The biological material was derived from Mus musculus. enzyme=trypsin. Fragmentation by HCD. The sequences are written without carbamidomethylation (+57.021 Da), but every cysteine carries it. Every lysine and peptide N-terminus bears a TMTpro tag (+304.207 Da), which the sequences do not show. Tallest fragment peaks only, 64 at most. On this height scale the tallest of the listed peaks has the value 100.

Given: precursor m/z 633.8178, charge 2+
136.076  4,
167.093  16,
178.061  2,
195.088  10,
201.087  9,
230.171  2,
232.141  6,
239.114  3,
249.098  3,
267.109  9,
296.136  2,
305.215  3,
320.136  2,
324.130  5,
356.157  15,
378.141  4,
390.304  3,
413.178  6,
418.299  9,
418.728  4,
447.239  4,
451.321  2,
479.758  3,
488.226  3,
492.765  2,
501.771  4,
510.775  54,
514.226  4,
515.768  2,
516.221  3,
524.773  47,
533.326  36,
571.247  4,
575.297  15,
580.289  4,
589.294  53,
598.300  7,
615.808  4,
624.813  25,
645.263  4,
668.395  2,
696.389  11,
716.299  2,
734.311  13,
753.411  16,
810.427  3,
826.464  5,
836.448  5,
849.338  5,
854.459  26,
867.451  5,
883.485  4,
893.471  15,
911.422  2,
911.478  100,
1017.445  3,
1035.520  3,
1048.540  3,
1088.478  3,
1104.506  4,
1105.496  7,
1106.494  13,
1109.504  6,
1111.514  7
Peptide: IDYGTGHEA (99%)
Modifications: only the fixed ones; Mass error: -0.2 ppm; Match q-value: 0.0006; Protein match: Serine/threonine-protein phosphatase 2A activator (Ptpa, P58389); Position in protein: 149-157; Species: Mus musculus; Termini: one end was not made by the enzyme; Order not shown by the fragments: none
Labelled peaks: y3 356.157, y4 413.178, y5 514.226, y6 571.247, y7 734.311, y8 849.338, b1 418.299, b2 533.326, b3 696.389, b4 753.411, b5 854.459, b6 911.478, b7 1048.540, b7²⁺ 524.773, b8²⁺ 589.294, y2-H2O 201.087, y7-H2O 716.299, b5-H2O 836.448, b6-H2O 893.471, b7-H2O²⁺ 515.768, b8-H2O²⁺ 580.289, a1 390.304, a3 668.395, a5 826.464, a6 883.485, precursor-H2O²⁺ 624.813, GH-CO internal 167.093, GH internal 195.088, HE-CO internal 239.114, HE-H2O internal 249.098, HE internal 267.109, TGH internal 296.136, GHE internal 324.130, Y immonium 136.076, whole tag 305.215